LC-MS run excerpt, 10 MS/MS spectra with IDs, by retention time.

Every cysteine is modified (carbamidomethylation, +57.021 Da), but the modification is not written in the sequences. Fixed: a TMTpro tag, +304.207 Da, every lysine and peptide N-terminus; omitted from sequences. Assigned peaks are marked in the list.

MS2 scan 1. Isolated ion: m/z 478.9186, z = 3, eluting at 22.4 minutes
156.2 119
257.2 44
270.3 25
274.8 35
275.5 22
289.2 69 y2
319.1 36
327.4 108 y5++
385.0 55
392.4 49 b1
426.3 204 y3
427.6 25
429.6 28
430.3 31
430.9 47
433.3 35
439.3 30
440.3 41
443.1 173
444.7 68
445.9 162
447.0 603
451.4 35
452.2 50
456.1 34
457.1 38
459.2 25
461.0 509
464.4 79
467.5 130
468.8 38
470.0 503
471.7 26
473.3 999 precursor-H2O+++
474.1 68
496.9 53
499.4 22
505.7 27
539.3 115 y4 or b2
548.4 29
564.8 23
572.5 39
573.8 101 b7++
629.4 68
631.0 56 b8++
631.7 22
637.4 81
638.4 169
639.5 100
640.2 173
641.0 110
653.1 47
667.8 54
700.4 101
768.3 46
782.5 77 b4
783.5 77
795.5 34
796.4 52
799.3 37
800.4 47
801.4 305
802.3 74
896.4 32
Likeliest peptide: SFQDNLHNR
Conf.: 99%

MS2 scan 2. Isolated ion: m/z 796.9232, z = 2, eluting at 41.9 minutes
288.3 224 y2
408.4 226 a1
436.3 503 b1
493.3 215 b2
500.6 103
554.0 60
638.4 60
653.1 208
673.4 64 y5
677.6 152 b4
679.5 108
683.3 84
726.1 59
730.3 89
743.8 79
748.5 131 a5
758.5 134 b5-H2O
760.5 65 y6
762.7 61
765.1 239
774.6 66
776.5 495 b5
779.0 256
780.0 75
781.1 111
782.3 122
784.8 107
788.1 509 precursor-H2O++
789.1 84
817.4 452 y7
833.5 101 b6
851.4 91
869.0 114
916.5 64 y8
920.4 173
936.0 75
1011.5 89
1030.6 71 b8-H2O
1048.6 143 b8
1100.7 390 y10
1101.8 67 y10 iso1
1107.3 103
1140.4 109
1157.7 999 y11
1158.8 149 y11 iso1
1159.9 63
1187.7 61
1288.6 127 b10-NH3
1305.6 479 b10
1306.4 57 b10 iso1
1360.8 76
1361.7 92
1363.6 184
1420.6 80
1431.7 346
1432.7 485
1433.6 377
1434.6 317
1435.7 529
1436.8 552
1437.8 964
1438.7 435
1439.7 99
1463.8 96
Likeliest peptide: MGPSVGSQQELR
Conf.: 99%

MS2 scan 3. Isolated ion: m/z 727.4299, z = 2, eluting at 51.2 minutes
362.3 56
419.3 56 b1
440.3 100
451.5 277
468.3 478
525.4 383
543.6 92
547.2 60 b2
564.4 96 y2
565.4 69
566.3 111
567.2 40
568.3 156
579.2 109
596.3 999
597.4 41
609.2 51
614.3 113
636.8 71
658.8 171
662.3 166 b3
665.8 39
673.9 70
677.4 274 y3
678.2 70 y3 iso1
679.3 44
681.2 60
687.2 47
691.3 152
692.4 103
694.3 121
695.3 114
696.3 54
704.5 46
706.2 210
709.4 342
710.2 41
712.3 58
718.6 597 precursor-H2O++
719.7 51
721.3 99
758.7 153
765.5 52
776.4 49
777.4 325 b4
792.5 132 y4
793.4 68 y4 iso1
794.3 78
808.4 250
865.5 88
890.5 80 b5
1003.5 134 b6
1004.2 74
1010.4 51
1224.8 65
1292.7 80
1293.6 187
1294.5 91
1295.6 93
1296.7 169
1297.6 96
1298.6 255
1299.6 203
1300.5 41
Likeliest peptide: NQDDLLK
Conf.: 98%

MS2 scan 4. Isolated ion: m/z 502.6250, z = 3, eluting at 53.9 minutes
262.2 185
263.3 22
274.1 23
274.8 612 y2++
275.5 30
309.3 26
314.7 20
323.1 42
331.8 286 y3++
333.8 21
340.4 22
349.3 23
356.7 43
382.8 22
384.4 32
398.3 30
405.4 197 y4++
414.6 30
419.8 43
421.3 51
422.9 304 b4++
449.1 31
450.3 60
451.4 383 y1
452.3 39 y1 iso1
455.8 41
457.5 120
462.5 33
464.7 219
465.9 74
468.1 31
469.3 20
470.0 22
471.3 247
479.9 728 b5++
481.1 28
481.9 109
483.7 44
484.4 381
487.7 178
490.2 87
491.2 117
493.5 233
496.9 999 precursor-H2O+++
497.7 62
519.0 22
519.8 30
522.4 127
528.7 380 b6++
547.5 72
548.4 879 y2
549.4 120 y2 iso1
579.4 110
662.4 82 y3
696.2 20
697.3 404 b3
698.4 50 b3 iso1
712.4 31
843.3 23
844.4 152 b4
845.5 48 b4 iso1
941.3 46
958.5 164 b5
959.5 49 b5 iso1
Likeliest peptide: YTQFNPK
Conf.: 99%

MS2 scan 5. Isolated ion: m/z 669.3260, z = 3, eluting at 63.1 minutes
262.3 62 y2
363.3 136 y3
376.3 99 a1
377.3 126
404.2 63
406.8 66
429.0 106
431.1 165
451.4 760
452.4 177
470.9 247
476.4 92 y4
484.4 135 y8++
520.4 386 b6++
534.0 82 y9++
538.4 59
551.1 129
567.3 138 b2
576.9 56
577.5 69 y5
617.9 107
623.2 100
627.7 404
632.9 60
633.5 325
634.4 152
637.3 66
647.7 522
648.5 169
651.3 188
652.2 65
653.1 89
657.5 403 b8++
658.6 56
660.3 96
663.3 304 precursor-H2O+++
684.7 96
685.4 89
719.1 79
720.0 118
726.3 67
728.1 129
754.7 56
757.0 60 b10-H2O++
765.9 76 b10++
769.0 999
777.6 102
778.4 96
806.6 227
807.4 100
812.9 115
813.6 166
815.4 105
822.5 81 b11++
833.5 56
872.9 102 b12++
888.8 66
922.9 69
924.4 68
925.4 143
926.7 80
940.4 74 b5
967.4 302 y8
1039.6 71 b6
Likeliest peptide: VYMNQVCDDTITSR
Conf.: 90%

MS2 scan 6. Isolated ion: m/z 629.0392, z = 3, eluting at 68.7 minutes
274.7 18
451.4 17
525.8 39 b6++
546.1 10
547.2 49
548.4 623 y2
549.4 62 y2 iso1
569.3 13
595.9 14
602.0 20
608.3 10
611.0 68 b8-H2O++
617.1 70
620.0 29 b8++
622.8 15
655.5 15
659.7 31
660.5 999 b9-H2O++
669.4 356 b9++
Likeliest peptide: YQINNISTVPK
Conf.: 90%

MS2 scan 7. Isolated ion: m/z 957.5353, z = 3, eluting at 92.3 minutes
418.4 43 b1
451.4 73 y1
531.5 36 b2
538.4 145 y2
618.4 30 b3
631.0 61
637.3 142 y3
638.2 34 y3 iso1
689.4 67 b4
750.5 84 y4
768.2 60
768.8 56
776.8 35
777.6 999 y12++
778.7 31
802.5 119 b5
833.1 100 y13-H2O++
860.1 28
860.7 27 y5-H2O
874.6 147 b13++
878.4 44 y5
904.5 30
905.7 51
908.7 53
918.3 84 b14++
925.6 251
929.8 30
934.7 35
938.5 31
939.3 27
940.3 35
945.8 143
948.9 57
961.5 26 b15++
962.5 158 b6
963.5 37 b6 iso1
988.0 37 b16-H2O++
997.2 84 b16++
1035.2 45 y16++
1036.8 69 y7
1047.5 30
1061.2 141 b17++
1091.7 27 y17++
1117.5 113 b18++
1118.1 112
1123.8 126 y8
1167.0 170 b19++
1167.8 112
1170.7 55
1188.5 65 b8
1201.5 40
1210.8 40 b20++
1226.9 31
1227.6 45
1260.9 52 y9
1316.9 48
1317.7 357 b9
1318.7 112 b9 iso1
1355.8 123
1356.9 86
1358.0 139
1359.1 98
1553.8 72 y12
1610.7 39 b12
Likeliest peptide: LLSALCPEEPPVHSSAQIVSK
Conf.: 99%

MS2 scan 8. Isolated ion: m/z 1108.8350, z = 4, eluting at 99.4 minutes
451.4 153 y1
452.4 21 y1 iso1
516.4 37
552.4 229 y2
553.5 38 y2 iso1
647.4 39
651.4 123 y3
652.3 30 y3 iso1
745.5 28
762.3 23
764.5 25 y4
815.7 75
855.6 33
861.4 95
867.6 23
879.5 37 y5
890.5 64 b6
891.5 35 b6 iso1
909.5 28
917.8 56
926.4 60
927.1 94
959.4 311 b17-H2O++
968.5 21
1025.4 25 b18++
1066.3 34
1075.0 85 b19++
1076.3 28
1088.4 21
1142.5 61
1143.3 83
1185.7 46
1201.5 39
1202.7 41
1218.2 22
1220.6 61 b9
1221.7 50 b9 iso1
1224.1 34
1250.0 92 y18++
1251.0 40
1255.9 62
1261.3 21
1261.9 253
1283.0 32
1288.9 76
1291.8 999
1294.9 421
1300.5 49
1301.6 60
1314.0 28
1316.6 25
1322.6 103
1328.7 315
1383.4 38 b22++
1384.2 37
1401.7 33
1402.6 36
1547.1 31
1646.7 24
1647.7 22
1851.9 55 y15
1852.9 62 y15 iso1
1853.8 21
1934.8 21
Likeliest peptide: VNDASVNTDPATSASTVDVKPSPSAAEADFDIVTK
Conf.: 90%

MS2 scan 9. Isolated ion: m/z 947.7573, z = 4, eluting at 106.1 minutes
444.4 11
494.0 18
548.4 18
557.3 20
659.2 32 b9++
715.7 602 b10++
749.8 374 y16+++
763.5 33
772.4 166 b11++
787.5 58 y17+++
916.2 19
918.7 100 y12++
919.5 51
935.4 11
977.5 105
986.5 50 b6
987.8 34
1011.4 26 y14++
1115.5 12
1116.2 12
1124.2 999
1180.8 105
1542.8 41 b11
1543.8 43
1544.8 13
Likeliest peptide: DQPQNVSENLLPQNAPNYWYLQGLIHK
Conf.: 90%

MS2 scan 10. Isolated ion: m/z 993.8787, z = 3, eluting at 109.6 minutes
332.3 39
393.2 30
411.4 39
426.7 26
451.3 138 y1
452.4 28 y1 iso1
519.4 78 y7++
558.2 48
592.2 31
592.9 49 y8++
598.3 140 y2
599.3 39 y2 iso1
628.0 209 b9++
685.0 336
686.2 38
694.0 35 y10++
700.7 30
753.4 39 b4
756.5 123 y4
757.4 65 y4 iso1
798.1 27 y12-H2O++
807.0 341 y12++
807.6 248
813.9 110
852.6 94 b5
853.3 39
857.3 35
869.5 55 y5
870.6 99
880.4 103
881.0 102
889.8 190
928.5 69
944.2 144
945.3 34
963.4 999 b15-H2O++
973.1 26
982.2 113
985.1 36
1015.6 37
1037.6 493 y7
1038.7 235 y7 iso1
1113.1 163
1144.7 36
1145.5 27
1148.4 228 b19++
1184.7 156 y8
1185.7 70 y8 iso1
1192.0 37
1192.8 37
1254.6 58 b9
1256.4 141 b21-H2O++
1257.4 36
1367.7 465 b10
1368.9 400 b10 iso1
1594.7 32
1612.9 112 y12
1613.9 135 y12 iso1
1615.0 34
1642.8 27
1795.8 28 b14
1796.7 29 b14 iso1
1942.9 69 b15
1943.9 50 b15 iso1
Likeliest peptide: VTTFVSEDALPETTFPALASFK
Conf.: 99%

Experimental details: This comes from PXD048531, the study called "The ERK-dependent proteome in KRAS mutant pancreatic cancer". Taxon: Homo sapiens. Sample conditions: material: cultured cells; health: pancreatic ductal adenocarcinoma (KRAS mutant); extract: total peptides (global proteome); multiplexed conditions: SCH772984 1 uM vs vehicle (DMSO), 1 h and 24 h; fraction: 16. The proteins were cleaved with trypsin. The mass spectrometer used was Orbitrap Fusion Lumos, with CID as the fragmentation method. Fragment tolerance: 0.5 m/z.